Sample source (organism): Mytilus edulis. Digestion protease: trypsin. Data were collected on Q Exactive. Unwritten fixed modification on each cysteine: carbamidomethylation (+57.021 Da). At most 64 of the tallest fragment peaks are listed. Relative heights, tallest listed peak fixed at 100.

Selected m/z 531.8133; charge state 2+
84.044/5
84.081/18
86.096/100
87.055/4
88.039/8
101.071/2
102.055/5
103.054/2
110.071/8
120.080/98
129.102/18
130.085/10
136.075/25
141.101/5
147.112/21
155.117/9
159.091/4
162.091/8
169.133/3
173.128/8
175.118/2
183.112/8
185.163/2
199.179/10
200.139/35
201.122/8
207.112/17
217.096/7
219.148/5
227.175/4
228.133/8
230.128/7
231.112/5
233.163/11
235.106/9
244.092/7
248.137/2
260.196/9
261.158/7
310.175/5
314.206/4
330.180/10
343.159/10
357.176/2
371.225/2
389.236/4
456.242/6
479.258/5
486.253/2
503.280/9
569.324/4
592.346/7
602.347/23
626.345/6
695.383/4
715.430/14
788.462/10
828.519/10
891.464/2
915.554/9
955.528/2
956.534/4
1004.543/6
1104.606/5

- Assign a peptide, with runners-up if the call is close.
  FSLIVNELK, very high

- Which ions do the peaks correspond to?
  147.112: y1+ +K, 260.196: y2+ +L, 389.236: y3+ +E, 503.280: y4+ +N, 602.347: y5+ +V, 715.430: y6+ +I, 828.519: y7+ +L, 915.554: y8+ +S, 235.106: b2+ +FS, 129.102: y1-H2O+, 130.085: y1-NH3+, 371.225: y3-H2O+, 486.253: y4-NH3+, 217.096: b2-H2O+, 330.180: b3-H2O+, 207.112: a2+, 173.128: SL-CO internal, 183.112: SL-H2O internal, 199.179: LI-CO internal, 201.122: SL internal, 227.175: LI internal, 244.092: NE internal, 314.206: SLI internal, 343.159: VNE internal, 357.176: NEL internal, 456.242: IVNE internal, 84.044: immonium E-H2O, 84.081: immonium K-NH3, 86.096: immonium L/I, 87.055: immonium N, 102.055: immonium E, 120.080: immonium F

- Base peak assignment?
  The ion at m/z 86.096 is immonium L/I, corresponding to the immonium ion of leucine or isoleucine.

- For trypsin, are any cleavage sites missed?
  No, none.

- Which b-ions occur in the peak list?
  b2.

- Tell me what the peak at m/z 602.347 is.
  m/z 602.347 is labelled y5+, which refers to the last 5 residues (VNELK), charge 1+.